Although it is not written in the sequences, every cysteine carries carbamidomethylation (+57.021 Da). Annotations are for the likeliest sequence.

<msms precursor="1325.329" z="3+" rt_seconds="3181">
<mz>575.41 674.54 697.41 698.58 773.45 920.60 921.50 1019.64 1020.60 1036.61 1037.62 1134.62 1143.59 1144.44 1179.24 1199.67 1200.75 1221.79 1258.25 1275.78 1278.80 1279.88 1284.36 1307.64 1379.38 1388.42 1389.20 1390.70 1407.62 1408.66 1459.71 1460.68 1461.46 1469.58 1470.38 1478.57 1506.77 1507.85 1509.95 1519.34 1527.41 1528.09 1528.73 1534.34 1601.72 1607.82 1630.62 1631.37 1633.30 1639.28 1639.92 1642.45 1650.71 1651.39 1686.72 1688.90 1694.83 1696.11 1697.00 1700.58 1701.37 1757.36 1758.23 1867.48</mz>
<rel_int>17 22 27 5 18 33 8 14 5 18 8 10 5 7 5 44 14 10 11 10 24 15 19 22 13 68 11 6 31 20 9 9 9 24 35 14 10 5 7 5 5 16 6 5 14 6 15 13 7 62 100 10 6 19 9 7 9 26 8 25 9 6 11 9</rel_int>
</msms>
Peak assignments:
575.41,y5
674.54,y6 +V
773.45,y7 +V
920.60,y8 +F
1019.64,y9 +V
1134.62,y10 +D
1221.79,y11 +S
1407.62,y13 +EG
1506.77,y14 +V
1607.82,y15 +T
1694.83,y16 +S
1143.59,y23(2+)
1179.24,y24(2+) +A
1258.25,y26(2+) +GT
1388.42,y28(2+) +PY
1534.34,y30(2+) +EY
1639.28,y32(2+) +PL
1696.11,y33(2+) +L
697.41,b6
1036.61,b9 +PLE
1199.67,b10 +Y
1459.71,b12 +PY
1688.90,b15 +GTA
1284.36,b25(2+)
1478.57,b29(2+)
1528.09,b30(2+) +V
1601.72,b31(2+) +F
1650.71,b32(2+) +V
1700.58,b33(2+) +V
1757.36,b34(2+) +N
1390.70,y13-NH3
1379.38,y28-H2O(2+)
1460.68,y29-H2O(2+)
1278.80,y12 or b11-H2O
698.58,b6+i
921.50,y8+i
1020.60,y9+i
1200.75,b10+i
1408.66,y13+i
1507.85,y14+i
Likeliest peptide: LKNDILPLEYPYGTASTTGGSTSTVEGSDVFVVNGQTR
P(correct): 99%
Formula: C173H273N45O62 | Calculated mass: 3972.9593 Da | Matched intensity: 65% | Bond coverage: 20 of 37 | Precursor neutral mass: 3972.965 Da | Order not shown by the fragments: L1-I5, P7-L8, P11-Y12, G13-T14, S16-T22, E26-G27, G35-R38

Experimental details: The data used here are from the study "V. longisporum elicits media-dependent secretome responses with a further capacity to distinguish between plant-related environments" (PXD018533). Origin (species): Verticillium longisporum. Conditions of this sample: strain: Vl43; material: culture supernatant (exoproteome); medium: simulated xylem medium; time: 4 days in test medium after 4 days pre-culture. The proteins underwent trypsin digestion. MS instrument: LTQ Orbitrap Velos | fragmentation: CID. Expect fragment mass errors of up to 0.5 m/z.